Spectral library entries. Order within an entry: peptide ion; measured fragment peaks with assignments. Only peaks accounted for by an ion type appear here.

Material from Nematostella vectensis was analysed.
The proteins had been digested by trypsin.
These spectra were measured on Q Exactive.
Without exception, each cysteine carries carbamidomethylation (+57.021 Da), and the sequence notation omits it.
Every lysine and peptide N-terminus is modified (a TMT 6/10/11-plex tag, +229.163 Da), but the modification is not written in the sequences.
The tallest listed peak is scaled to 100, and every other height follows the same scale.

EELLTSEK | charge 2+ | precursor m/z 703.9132
102.055	4	imm(E)
230.169	100	intact tag
331.217	11	a(1)
359.211	28	b(1)
376.274	42	y(1)
460.259	9	a(2)
488.253	43	b(2)
505.316	9	y(2)
573.342	8	a(3)
592.349	17	y(3)
601.337	30	b(3)
686.423	5	a(4)
693.395	25	y(4)
714.420	25	b(4)
797.458	4	b(5)-18
806.478	21	y(5)
815.467	15	b(5)
884.484	4	b(6)-18
902.499	7	b(6)
919.561	15	y(6)
1013.532	5	b(7)-18
1031.543	8	b(7)
1048.604	16	y(7)
Reliability: near certain

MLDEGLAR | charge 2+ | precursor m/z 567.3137
102.055	8	imm(E)
112.087	16	imm(R-17)
157.108	4	y(1)-18
158.092	35	y(1)-17
171.112	3	int. GL
175.118	100	y(1)
185.128	2	int. LA
229.118	3	int. LD
229.129	26	y(2)-17
230.169	62	intact tag
246.155	8	y(2)
302.098	4	int. DEG
333.215	14	a(1)
342.213	4	y(3)-17
361.209	30	b(1)
399.233	3	y(4)-17
415.181	2	int. LDEG
416.260	42	y(4)
446.299	3	a(2)
474.294	14	b(2)
527.292	9	y(5)-18
528.275	3	y(5)-17
545.303	83	y(5)
558.306	8	precursor-18^2
589.320	81	b(3)
660.329	10	y(6)
690.367	6	a(4)
718.362	21	b(4)
747.387	3	a(5)
757.373	3	b(5)-18
773.412	22	y(7)
775.383	77	b(5)
860.474	20	a(6)
888.467	39	b(6)
931.505	3	a(7)
959.498	12	b(7)
Reliability: near certain

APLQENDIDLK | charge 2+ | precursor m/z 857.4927
101.071	4	imm(Q)
102.055	3	imm(E)
183.148	9	int. PL-28
211.143	6	int. PL
230.169	100	intact tag
258.107	3	int. QE
273.211	43	a(1)
301.206	68	b(1)
339.201	8	int. PLQ
376.274	31	y(1)
398.258	5	b(2)
468.244	4	int. PLQE
483.347	5	a(3)
489.358	55	y(2)
511.342	9	b(3)
604.384	17	y(3)
611.408	2	a(4)
639.399	8	b(4)
697.315	5	int. PLQEND
707.391	2	y(10)^2
717.468	18	y(4)
768.443	5	b(5)
832.493	4	y(5)
882.488	2	b(6)
946.536	8	y(6)
997.510	12	b(7)
1075.581	6	y(7)
1110.594	3	b(8)
1186.621	4	y(8)-17
1203.641	3	y(8)
1225.622	11	b(9)
1396.752	2	y(10)-17
1413.775	11	y(10)
Reliability: near certain

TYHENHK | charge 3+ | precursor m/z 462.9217
102.055	9	imm(E)
110.071	100	imm(H)
136.075	3	imm(Y)
230.169	49	intact tag
252.108	3	int. NH
267.108	3	int. HE
303.222	3	a(1)
331.216	15	b(1)
376.274	42	y(1)
447.242	4	y(5)^2
456.917	3	precursor-18^3
466.285	9	a(2)
476.269	4	b(2)-18
494.279	44	b(2)
513.332	43	y(2)
603.343	21	a(3)
610.348	11	y(3)-17
627.375	18	y(3)
631.337	33	b(3)
732.385	7	a(4)
738.407	6	y(4)-18
739.391	3	y(4)-17
756.417	5	y(4)
760.379	19	b(4)
874.421	12	b(5)
1011.481	2	b(6)
Reliability: near certain

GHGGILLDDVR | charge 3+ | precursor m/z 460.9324
110.071	5	imm(H)
112.087	1	imm(R-17)
115.050	1	int. GG
158.092	4	y(1)-17
175.119	20	y(1)
187.107	1	int. DV-28
199.180	8	int. IL-28
215.102	1	int. DV
227.175	2	int. IL
230.170	4	intact tag
257.160	5	y(2)-17
274.187	82	y(2)
287.191	4	b(1)
344.145	4	int. LDD
372.187	2	y(3)-17
382.734	2	b(6)^2
389.214	11	y(3)
396.255	26	a(2)
424.250	32	b(2)
453.276	9	a(3)
457.229	1	int. LLDD
481.271	33	b(3)
487.213	1	y(4)-17
504.241	12	y(4)
510.298	11	a(4)
538.292	100	b(4)
617.324	22	y(5)
623.381	66	a(5)
651.376	28	b(5)
730.407	16	y(6)
764.463	3	b(6)
843.493	2	y(7)
900.511	1	y(8)
Reliability: near certain